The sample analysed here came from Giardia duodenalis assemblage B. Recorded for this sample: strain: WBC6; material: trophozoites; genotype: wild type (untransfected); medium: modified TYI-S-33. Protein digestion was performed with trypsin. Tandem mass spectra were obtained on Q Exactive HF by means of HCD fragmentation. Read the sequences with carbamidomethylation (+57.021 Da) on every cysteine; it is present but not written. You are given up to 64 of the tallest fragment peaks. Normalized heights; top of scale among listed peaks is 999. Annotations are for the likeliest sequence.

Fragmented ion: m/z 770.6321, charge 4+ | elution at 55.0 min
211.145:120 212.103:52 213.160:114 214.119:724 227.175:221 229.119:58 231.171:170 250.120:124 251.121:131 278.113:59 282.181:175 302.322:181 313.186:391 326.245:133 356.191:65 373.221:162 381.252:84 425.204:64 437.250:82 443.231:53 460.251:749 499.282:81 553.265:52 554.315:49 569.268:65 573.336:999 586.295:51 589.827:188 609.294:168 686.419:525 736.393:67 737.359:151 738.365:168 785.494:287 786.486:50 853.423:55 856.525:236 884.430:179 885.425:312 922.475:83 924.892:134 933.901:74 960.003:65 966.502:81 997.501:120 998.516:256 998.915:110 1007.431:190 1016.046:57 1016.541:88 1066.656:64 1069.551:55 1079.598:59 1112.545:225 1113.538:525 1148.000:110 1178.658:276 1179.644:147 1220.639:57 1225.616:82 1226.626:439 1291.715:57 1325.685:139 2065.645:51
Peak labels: 373.22 (y3), 460.25 (y4), 573.34 (y5), 686.42 (y6), 785.49 (y7), 856.53 (y8), 1066.66 (y10), 499.28 (b5), 933.90 (b17^2+), 1007.43 (b18^2+), 1148.00 (b21^2+), 356.19 (y3-NH3), 443.23 (y4-NH3), 924.89 (b17-H2O^2+), 998.92 (b18-NH3^2+), 282.18 (internal PLA), 326.25 (internal VIL), 381.25 (internal PLAV)
Possible sequences:
1. AKDAISDDDKNMEQSMSFPLAVILSPTR	90%
PTMs: none
Molecular formula: C131H215N35O46S2
Theoretical neutral mass: 3078.5002 Da
Error: -0.3 ppm
Share of listed intensity explained: 38%
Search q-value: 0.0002
Neutral mass: 3078.499 Da
Further peaks fit a co-eluting peptide: VNVLDLFQGDYVR [z=2] - 214.12 (b2), 313.19 (b3), 437.25 (y3), 737.36 (y6), 884.43 (y7), 1112.55 (y9), 1225.62 (y10)